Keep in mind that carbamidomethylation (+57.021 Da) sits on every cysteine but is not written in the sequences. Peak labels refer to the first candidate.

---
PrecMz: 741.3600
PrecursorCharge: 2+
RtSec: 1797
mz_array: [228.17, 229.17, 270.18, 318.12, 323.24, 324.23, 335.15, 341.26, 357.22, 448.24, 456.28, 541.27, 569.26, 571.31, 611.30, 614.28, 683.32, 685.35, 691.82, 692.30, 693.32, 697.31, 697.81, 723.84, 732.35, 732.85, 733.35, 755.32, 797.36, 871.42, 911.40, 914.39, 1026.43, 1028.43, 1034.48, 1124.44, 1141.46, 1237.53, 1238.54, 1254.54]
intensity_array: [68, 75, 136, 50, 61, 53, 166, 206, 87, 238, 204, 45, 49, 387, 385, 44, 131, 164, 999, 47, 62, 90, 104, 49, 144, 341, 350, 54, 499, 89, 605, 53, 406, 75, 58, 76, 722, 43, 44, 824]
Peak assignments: 335.15: y2 +CR; 448.24: y3 +I; 611.30: y4 +Y; 797.36: y6 +GE; 911.40: y7 +N; 1026.43: y8 +D; 1141.46: y9 +D; 1254.54: y10 +I; 691.82: y11++ +K; 228.17: b2 +VK; 341.26: b3 +I; 456.28: b4 +D; 571.31: b5 +D; 685.35: b6 +N; 871.42: b8 +GE; 1034.48: b9 +Y; 318.12: y2-NH3; 1124.44: y9-NH3; 1237.53: y10-NH3; 683.32: y11-NH3++; 323.24: b3-H2O; 324.23: b3-NH3; 732.35: prec-H2O++; 732.85: prec-NH3++; 733.35: prec-NH3++ M+1; 1238.54: y10-NH3 M+1
Suggested sequence: VKIDDNGEYICR, 50%; or VKLDDNGEYICR, 50%
The sequence fits with Ile and with Leu.
Neutral mass: 1480.705 Da

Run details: The analysed material came from Adineta vaga. Sample details: material: whole animal soluble protein extract. Digestion protease: trypsin. The peptides were measured on timsTOF Pro.